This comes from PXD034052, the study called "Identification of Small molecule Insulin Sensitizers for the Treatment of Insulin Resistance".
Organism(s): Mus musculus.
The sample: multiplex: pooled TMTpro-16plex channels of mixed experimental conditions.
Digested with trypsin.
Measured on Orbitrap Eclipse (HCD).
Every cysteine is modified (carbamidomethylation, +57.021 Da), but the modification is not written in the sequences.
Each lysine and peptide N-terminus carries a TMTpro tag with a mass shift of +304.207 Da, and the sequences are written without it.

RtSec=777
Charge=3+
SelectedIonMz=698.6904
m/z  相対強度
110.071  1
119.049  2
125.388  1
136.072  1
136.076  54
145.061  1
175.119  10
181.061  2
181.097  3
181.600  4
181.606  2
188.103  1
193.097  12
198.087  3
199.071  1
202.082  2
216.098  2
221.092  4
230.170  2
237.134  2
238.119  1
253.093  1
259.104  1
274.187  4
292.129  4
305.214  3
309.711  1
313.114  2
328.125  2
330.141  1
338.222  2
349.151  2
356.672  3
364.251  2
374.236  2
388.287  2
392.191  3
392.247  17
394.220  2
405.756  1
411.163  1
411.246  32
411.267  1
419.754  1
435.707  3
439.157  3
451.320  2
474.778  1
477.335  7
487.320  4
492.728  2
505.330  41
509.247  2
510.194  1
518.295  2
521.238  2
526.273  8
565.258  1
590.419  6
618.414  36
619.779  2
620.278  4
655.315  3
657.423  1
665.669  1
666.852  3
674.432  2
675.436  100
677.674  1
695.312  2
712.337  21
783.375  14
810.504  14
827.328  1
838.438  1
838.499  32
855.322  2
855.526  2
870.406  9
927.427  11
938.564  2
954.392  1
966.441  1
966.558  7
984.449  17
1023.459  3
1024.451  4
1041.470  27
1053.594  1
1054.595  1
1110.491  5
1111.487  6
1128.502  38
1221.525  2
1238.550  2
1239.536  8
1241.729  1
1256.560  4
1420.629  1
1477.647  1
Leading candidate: SLLGYQSGGGSAGEDHVR
Estimated confidence: 0.99
Next best: none found
Mods: only the fixed ones | Molecular formula: C82[13C]7H141N25[15N]2O31 | Calculated mass: 2093.0462 Da | Precursor error: +1.5 ppm | Matched intensity: 90% | Bond coverage: 17 of 17 | Protein: Cytochrome P450 20A1 (Cyp20a1, Q8BKE6) | Organism: Mus musculus | Measured neutral mass: 2093.049 Da
Fragment ions: y1 = 175.12 | y2 = 274.19 | y3 = 411.25 | y4 = 526.27 | y5 = 655.32 | y6 = 712.34 | y6^2 = 356.67 | y7 = 783.38 | y7^2 = 392.19 | y8 = 870.41 | y8^2 = 435.71 | y9 = 927.43 | y10 = 984.45 | y10^2 = 492.73 | y11 = 1041.47 | y11^2 = 521.24 | y12 = 1128.50 | y13 = 1256.56 | b1 = 392.25 | b2 = 505.33 | b3 = 618.41 | b4 = 675.44 | b5 = 838.50 | b6 = 966.56 | b7 = 1053.59 | y3-NH3 = 394.22 | y4-NH3 = 509.25 | y6-NH3 = 695.31 | y10-H2O = 966.44 | y11-H2O = 1023.46 | y11-NH3 = 1024.45 | y12-H2O = 1110.49 | y13-H2O = 1238.55 | y13-NH3 = 1239.54 | y13-H2O^2 = 619.78 | b2-H2O = 487.32 | b4-H2O = 657.42 | a1 = 364.25 | a2 = 477.34 | a3 = 590.42 | a5 = 810.50 | a6 = 938.56 | SG internal = 145.06 | QS-CO internal = 188.10 | GY-CO internal = 193.10 | QS-H2O internal = 198.09 | SGG internal = 202.08 | QS internal = 216.10 | GY internal = 221.09 | HV internal = 237.13 | DH internal = 253.09 | SGGG internal = 259.10 | YQ internal = 292.13 | QSGG internal = 330.14 | GYQ internal = 349.15 | GEDH internal = 439.16 | imm. H = 110.07 | imm. Y = 136.08 | whole tag = 305.21 | b7 isotope = 1054.60 | y12-H2O isotope = 1111.49